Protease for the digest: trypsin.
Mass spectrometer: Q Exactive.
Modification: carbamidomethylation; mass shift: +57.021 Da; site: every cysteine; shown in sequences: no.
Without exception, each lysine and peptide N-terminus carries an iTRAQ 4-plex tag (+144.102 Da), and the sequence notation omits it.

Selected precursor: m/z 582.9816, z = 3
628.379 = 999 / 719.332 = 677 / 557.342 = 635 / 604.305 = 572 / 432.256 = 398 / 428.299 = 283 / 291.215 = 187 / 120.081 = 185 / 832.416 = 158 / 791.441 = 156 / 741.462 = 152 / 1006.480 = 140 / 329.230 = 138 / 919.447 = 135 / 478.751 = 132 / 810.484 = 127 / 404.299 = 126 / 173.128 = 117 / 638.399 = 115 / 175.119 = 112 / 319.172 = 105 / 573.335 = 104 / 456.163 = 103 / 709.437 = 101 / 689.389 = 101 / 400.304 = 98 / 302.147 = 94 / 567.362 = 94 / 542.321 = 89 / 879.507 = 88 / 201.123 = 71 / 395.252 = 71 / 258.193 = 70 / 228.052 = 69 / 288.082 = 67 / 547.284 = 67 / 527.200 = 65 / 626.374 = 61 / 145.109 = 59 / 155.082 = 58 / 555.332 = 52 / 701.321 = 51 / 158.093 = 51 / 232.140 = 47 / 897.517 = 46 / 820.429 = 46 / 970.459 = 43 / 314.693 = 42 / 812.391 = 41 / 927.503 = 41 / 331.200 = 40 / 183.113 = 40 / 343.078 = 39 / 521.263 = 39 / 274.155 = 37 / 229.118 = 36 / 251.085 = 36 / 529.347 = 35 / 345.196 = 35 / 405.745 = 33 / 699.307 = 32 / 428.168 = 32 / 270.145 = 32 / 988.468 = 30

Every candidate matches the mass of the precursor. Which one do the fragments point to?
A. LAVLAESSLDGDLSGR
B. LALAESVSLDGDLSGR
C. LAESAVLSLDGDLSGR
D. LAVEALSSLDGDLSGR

The answer is D. Matching b and y ions: 14 for A, 11 for B, 11 for C and 16 for D.

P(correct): 99%
Peak identities:
mz,ion
145.109,whole tag
158.093,y1-NH3
173.128,internal LS-CO
175.119,y1
183.113,internal LS-H2O
201.123,internal LS
229.118,internal VE
232.140,y2
258.193,b1
288.082,internal DGD
302.147,y3-NH3
319.172,y3
329.230,b2
400.304,a3
428.299,b3
432.256,y4
529.347,a4
547.284,y5
557.342,b4
604.305,y6
628.379,b5
701.321,y7-H2O
719.332,y7
741.462,b6
810.484,b7-H2O
832.416,y8
897.517,b8-H2O
919.447,y9
988.468,y10-H2O
1006.480,y10